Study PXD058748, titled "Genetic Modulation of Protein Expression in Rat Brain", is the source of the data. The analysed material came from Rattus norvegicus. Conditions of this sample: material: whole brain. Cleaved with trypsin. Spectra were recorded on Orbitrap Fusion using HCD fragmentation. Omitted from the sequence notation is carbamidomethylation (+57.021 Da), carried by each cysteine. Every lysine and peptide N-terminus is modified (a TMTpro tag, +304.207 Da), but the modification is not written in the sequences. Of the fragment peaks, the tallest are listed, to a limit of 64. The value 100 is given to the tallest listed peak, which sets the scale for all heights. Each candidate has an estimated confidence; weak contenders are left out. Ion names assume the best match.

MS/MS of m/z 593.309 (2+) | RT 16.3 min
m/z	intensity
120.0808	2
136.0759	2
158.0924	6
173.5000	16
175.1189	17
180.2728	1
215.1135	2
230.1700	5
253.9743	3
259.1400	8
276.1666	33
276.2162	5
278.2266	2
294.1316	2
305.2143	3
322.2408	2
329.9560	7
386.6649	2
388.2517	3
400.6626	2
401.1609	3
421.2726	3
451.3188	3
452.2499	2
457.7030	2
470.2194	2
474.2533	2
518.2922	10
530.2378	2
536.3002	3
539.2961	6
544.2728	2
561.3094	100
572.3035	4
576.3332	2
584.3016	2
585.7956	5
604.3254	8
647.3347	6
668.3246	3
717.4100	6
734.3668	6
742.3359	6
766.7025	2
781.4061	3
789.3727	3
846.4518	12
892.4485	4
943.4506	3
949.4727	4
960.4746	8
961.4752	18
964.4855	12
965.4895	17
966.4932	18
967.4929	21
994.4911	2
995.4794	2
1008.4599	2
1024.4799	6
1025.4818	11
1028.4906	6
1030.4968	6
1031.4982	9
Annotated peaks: 158.0924 (y1-17) | 175.1189 (y1) | 259.1400 (y2-17) | 276.1666 (y2) | 305.2143 (cleaved tag) | 452.2499 (b1) | 518.2922 (y4) | 561.3094 (p-64^2+) | 584.3016 (p-18^2+) | 604.3254 (b3-64) | 647.3347 (y5) | 668.3246 (b3) | 717.4100 (b4-64) | 734.3668 (y6) | 781.4061 (b4) | 846.4518 (b5-64)
Plausible peptides:
1. M[Oxidation]SELETR	99%
Modified residues: oxidation on M1
Formula: C42[13C]7H85N11[15N]2O18S
Theoretical neutral mass: 1184.6032 Da
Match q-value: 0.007
Protein's organism: Rattus norvegicus
Measured neutral mass: 1184.603 Da
Order not fixed by the main ion series: none